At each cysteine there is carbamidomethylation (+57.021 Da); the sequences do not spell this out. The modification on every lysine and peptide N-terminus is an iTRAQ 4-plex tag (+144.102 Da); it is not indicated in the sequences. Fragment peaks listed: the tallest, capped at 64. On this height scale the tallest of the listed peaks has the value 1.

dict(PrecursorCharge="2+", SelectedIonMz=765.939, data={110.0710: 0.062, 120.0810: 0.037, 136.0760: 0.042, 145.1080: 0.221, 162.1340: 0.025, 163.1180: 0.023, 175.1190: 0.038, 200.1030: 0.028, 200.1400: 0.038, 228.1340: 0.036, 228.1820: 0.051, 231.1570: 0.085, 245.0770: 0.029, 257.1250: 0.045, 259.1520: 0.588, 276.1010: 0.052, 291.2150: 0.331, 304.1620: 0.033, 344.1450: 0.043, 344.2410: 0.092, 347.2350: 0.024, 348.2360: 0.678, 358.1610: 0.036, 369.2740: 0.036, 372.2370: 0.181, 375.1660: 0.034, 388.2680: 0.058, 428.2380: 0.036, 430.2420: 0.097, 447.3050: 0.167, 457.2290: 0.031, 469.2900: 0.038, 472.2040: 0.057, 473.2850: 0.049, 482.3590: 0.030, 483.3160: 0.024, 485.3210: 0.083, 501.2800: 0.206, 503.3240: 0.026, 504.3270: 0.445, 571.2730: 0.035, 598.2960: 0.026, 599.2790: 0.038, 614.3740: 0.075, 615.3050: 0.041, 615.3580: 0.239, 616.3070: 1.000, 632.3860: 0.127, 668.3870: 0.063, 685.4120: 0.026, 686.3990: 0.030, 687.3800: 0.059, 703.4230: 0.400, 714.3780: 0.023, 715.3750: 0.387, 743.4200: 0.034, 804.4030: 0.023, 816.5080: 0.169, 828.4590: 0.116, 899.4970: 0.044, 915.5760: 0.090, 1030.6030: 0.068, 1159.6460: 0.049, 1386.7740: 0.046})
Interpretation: NIEDVIAQGVGK [confident, 99%]
Calculated mass: 1529.8657 Da
Matched intensity: 82%
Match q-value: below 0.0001
Order not fixed by the main ion series: none
Peak labels: {"cleaved tag": 145.1080, "internal AQ": 200.1030, "a1": 231.1570, "internal ED": 245.0770, "internal AQG": 257.1250, "b1": 259.1520, "y1": 291.2150, "internal EDV": 344.1450, "a2": 344.2410, "y2": 348.2360, "internal IED": 358.1610, "b2": 372.2370, "y3": 447.3050, "internal IEDV": 457.2290, "a3": 473.2850, "b3": 501.2800, "y4": 504.3270, "b4-18": 598.2960, "b4-17": 599.2790, "y5-17": 615.3580, "b4": 616.3070, "y5": 632.3860, "y6-17": 686.3990, "a5": 687.3800, "y6": 703.4230, "b5": 715.3750, "y7": 816.5080, "b6": 828.4590, "b7": 899.4970, "y8": 915.5760, "y9": 1030.6030, "y10": 1159.6460}

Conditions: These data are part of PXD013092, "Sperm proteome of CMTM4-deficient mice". The biological source of the sample is Mus musculus. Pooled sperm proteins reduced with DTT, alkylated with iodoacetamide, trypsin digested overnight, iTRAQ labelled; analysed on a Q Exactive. Sample details: material: sperm; itraq mix: Cmtm4 knockout and wild type. For digestion, trypsin was used. What were the spectra measured on? Q Exactive.